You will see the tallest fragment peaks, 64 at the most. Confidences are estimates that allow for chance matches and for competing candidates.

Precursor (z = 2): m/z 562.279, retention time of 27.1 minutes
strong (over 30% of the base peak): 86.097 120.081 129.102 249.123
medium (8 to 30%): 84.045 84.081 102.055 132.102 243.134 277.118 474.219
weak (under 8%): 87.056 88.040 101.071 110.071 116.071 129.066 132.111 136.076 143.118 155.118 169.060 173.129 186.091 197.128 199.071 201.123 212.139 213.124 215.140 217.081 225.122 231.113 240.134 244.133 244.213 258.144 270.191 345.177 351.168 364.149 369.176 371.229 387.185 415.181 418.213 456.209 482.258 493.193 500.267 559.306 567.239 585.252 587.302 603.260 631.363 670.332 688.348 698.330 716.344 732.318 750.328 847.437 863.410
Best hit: FESEKEIEL
Confidence: 50%
Next best: TFDEKELEL, 30%
Marked peaks, taking the likeliest candidate: y1 (132.10) | y5 (631.36) | y7 (847.44) | b2 (277.12) | b3 (364.15) | b4 (493.19) | b6 (750.33) | b7 (863.41) | y2-H2O (243.13) | b6-H2O (732.32) | a2 (249.12) | internal ES-H2O (199.07) | internal ES (217.08) | internal EK-H2O (240.13) | internal EK (258.14) | internal SEK (345.18) | internal EKE-H2O (369.18) | internal KEI (371.23) | internal EKE (387.19) | internal ESEK (474.22) | internal EKEI (500.27) | imm(E-H2O) (84.05) | imm(K-NH3) (84.08) | imm(L/I) (86.10) | imm(E) (102.06) | imm(F) (120.08)

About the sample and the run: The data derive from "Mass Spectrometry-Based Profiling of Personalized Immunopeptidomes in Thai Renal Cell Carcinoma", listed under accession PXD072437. Sample: Homo sapiens. Experimental condition: material: kidney tumour tissue; clinical group: renal cell carcinoma; extract: HLA class I immunopeptides (W6/32 immunoprecipitation); fraction: 3. No digest: the peptides were measured without adding a protease. Instrument for these spectra: Q Exactive HF.